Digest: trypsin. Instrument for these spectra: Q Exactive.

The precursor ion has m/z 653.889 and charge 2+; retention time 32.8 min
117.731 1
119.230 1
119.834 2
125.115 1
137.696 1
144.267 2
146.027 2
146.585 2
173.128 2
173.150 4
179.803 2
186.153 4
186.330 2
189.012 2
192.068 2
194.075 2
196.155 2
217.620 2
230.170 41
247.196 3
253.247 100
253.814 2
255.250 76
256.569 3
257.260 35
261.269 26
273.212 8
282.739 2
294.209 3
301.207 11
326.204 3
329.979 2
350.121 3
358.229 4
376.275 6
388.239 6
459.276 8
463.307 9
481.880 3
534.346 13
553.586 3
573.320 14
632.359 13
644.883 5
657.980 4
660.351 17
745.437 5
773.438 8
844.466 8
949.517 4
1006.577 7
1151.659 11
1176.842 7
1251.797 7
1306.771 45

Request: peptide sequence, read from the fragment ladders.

Precursor at m/z 653.889 and 2+, hence neutral mass 1305.763 Da.

From a start of water plus a proton (19.018), the y ions read from the C-terminal end:
y1 376.275: +357.257 = K(+229.16)
y2 463.307: +87.032 = S
y3 534.346: +71.039 = A
y? 1006.577: +472.231 = a gap (residues unknown)
How far from the last y ion to MH+? 300.19 = A with the terminal +229.16

The b ions, taken from the N-terminus, build up from a proton (1.007):
b1 301.207: +300.200 = A with the terminal +229.16
b2 388.239: +87.032 = S
b3 459.276: +71.037 = A
b4 573.320: +114.044 = N
b5 660.351: +87.031 = S
b6 773.438: +113.087 = L/I
b7 844.466: +71.028 = A
Last b ion to whole peptide (MH+, less water): 444.29 = a gap, perhaps K(+229.16) + S

Assigned peptide (tmt)-ASANSLASK(tmt), theoretical mass 1305.766 Da. The steps do not tell L from I, so the letters chosen there are not shown by the ladders.

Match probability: 99%
Peaks accounted for:
230.170 cleaved tag
273.212 a1
301.207 b1
376.275 y1
388.239 b2
459.276 b3
463.307 y2
534.346 y3
573.320 b4
632.359 a5
644.883 precursor-H2O++
660.351 b5
745.437 a6
773.438 b6
844.466 b7
1006.577 y8
1306.771 precursor